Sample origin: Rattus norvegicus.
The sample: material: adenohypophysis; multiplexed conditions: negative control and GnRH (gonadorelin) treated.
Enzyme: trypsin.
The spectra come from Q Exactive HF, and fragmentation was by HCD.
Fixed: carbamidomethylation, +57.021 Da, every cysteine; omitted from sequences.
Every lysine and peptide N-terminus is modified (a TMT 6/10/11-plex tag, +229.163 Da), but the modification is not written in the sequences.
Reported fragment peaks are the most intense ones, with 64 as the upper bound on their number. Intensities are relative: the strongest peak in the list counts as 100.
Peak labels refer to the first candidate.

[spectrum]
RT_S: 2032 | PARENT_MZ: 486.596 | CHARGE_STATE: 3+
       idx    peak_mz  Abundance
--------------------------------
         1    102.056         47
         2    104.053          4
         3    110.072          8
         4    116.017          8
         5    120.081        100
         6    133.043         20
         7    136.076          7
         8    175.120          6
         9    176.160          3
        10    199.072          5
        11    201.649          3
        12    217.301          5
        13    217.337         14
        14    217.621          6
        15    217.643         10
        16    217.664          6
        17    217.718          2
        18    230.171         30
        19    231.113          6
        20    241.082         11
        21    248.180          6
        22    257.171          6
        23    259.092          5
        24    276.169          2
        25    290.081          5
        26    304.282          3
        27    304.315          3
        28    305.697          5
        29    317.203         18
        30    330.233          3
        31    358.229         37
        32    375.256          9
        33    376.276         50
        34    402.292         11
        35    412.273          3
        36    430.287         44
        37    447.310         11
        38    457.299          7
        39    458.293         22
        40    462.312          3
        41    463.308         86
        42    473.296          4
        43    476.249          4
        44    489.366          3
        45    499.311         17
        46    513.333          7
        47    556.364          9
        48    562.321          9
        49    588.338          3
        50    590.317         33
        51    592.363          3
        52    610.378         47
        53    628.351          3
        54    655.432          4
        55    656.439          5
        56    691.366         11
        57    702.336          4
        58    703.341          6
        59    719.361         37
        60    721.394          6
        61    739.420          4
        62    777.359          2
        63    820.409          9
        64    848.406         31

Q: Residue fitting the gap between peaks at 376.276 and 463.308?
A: Taking the difference yields 87.032, in agreement with serine (S), residue mass 87.032.

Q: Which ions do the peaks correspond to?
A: 376.276 -> y1 +K, 463.308 -> y2 +S, 610.378 -> y3 +F, 739.420 -> y4 +E, 317.203 -> b1 +S, 430.287 -> b2 +I, 590.317 -> b3 +C, 719.361 -> b4 +E, 848.406 -> b5 +E, 592.363 -> y3-H2O, 412.273 -> b2-H2O, 402.292 -> a2, 562.321 -> a3, 691.366 -> a4, 820.409 -> a5, 241.082 -> internal-EE-H2O, 259.092 -> internal-EE, 290.081 -> internal-CE, 102.056 -> immonium E, 120.081 -> immonium F, 133.043 -> immonium C(cam), 230.171 -> tag ion

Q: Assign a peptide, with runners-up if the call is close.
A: SICEEFSK (secure, 99%)

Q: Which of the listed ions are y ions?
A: y1, y2, y3 and y4.

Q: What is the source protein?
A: Alpha-1-macroglobulin (A1m, Q63041), residues 284 to 291; the same sequence is also encoded elsewhere (other genes: 1).